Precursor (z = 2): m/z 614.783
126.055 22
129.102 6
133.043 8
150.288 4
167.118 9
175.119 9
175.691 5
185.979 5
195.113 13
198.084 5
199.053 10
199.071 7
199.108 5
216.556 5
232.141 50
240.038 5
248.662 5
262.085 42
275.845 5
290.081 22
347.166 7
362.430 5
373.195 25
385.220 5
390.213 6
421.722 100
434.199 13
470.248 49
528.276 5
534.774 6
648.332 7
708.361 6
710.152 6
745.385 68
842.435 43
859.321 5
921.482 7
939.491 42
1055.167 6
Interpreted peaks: 175.12: y1 +R, 232.14: y2 +G, 347.17: y3 +N(deam), 434.20: y4 +S, 648.33: y6 +TI, 745.39: y7 +P, 373.20: y7++, 842.44: y8 +P, 421.72: y8++, 939.49: y9 +P, 470.25: y9++, 534.77: y10++ +E, 290.08: b2 +C(cam)E, 921.48: y9-H2O, 133.04: a1, 262.09: a2, 167.12: PP-CO internal, 195.11: PP internal, 199.11: PT internal
Sequences that fit:
1. C(cam)EPPPTISN(deam)GR (99%)
Modified residues: carbamidomethylation on C1 and deamidation on N9; Elemental formula: C50H81N15O19S; Monoisotopic mass: 1227.5554 Da; Intensity explained: 80%; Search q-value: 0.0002; Precursor neutral mass: 1227.551 Da

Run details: Protease: trypsin. MS used: Q Exactive.